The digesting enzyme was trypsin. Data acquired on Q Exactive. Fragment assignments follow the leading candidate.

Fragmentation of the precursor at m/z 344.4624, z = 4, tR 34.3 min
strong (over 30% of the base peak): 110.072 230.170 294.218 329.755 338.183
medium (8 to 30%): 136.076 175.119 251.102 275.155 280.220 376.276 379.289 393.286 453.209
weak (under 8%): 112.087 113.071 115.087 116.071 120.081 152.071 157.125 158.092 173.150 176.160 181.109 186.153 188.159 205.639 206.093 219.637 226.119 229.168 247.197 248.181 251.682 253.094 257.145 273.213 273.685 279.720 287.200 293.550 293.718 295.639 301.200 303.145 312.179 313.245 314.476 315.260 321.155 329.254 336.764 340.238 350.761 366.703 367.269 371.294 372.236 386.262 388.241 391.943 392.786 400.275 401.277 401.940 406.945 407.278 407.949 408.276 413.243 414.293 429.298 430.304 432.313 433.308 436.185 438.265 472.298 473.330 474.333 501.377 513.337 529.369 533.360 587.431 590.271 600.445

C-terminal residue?
Arginine, i.e. R.

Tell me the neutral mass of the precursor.
1373.820 Da, the result of (m/z minus 1.00728) times 4.

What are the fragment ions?
y1 +R (175.12) | y2 +Y (338.18) | y3 +D (453.21) | y4 +H (590.27) | y4++ (295.64) | b1 +[TMT6plex]-K[TMT6plex] (587.43) | b1++ (294.22) | b3++ +VV (393.29) | y1-NH3 (158.09) | y2-NH3 (321.16) | y3-NH3 (436.19) | internal HD (253.09) | immonium H (110.07) | immonium R-NH3 (112.09) | immonium Y (136.08) | cleaved tag (230.17)

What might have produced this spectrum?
{"[TMT6plex]-K[TMT6plex]VVHDYR": 0.98}

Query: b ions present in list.
b1 and b3.

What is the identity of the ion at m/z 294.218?
That's b1++ at m/z 294.218, in other words the first residue (K), charge 2+.